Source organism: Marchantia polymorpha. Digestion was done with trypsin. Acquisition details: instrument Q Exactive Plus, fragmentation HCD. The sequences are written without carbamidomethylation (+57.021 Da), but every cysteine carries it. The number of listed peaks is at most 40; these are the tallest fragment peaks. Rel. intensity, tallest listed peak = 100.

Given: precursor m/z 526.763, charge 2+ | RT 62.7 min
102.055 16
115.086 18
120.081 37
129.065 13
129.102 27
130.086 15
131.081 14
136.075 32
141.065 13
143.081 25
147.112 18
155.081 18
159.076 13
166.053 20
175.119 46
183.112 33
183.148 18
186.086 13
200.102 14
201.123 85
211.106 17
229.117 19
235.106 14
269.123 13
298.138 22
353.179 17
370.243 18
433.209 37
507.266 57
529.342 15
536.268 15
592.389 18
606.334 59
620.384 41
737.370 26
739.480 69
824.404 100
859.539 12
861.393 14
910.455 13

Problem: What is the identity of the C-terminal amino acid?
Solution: Arginine (R).

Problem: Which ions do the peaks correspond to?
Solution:
m/z 175.12: y1 +R
m/z 507.27: y4 +NAF
m/z 606.33: y5 +V
m/z 737.37: y6 +M
m/z 824.40: y7 +S
m/z 229.12: b2 +EV
m/z 211.11: b2-H2O
m/z 298.14: b3-H2O
m/z 102.06: a1
m/z 201.12: a2
m/z 186.09: NA internal
m/z 120.08: immonium F

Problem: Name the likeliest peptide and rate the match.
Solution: EVSMVNAFR
P(correct): 99%
Next best: none

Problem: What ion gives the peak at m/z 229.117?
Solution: m/z: 229.117 | Ion: b2 | Description: the first 2 residues (EV), charge 1+

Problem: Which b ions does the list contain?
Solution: b2.